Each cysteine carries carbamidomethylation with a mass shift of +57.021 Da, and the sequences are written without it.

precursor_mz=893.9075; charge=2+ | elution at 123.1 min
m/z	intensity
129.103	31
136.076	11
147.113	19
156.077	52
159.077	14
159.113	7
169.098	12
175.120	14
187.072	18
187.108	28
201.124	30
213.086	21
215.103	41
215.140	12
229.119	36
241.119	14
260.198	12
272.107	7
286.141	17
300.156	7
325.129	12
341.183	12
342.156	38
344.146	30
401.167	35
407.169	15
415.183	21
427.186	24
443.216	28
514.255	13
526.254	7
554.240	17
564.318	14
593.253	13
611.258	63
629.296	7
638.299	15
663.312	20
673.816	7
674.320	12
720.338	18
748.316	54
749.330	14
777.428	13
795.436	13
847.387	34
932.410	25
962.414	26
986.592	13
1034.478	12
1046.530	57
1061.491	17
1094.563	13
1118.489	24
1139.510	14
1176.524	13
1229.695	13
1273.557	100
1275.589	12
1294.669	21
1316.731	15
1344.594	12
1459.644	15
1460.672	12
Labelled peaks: y1 +H = 156.077; y2 +W = 342.156; y4 +PD = 554.240; y5 +G = 611.258; y6 +H = 748.316; y7 +V = 847.387; y8 +D = 962.414; y9 +V = 1061.491; y10 +D = 1176.524; y11 +P = 1273.557; y12 +A = 1344.594; y13 +N[Deamidated] = 1459.644; b2 +VD = 215.103; b4 +IN[Deamidated] = 443.216; b5 +A = 514.255; y5-H2O = 593.253; a2 = 187.108; int N[Deamidated]A-CO = 159.077; int AP = 169.098; int N[Deamidated]A = 187.072; int DI-CO = 201.124; int PD = 213.086; int DI = 229.119; int IN[Deamidated]A = 300.156; int DIN[Deamidated] = 344.146; int HGPD = 407.169; int DIN[Deamidated]A = 415.183; int PDVD = 427.186; int PDVDV = 526.254; int PDVDVH = 663.312
Sequence: VDIN[Deamidated]APDVDVHGPDWH (99%)
PTMs: deamidation on N4
Molecular formula: C79H111N21O27
Calculated monoisotopic mass: 1785.7958 Da
Precursor error: +2.6 ppm
Intensity explained: 60%
Source protein: Neuroblast differentiation-associated protein AHNAK (AHNAK, Q09666)
Residues: 3584-3599
Neutral mass: 1785.800 Da

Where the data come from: Organism(s): Homo sapiens. Sample details: material: colon mucosa biopsy; clinical group: rheumatoid arthritis, gastrointestinal healthy; method: label-free LC-MS/MS, Q Exactive Plus, positive DDA. Fragmentation was carried out by HCD.